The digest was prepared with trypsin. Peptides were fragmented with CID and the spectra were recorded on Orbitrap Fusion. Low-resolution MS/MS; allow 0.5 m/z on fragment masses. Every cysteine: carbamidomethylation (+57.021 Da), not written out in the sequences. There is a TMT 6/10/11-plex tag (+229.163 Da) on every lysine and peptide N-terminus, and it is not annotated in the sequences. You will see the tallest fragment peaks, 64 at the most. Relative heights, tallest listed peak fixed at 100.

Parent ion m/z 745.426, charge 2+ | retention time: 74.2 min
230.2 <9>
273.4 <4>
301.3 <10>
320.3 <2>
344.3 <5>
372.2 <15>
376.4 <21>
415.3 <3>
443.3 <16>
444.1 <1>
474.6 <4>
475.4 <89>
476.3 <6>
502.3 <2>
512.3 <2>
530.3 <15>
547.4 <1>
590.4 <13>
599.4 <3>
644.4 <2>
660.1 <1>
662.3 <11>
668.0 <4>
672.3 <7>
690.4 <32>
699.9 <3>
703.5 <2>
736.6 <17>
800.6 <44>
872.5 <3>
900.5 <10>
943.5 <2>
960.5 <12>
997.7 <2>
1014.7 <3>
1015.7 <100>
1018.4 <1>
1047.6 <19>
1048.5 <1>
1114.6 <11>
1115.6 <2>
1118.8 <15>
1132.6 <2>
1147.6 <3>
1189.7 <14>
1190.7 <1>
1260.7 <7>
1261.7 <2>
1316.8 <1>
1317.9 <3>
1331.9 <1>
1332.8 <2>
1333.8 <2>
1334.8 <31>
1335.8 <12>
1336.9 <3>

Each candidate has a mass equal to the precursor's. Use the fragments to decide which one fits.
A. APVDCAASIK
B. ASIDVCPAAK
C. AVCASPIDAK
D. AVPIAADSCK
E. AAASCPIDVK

Option E. The b and y ions that match come to 4 for A, 4 for B, 4 for C, 4 for D and 17 for E.

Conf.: high, 99%
Identified fragments:
- y1, 376.4
- y2, 475.4
- y3, 590.4
- y4, 703.5
- y5, 800.6
- y6, 960.5
- y7, 1047.6
- y8, 1118.8
- y9, 1189.7
- b1, 301.3
- b2, 372.2
- b3, 443.3
- b4, 530.3
- b5, 690.4
- b7, 900.5
- b8, 1015.7
- b9, 1114.6
- y6-17, 943.5
- b4-18, 512.3
- b5-18, 672.3
- a1, 273.4
- a2, 344.3
- a3, 415.3
- a5, 662.3
- a7, 872.5
- p-18(2+), 736.6
- y2 13C, 476.3
- y7 13C, 1048.5
- b9 13C, 1115.6
- y9 13C, 1190.7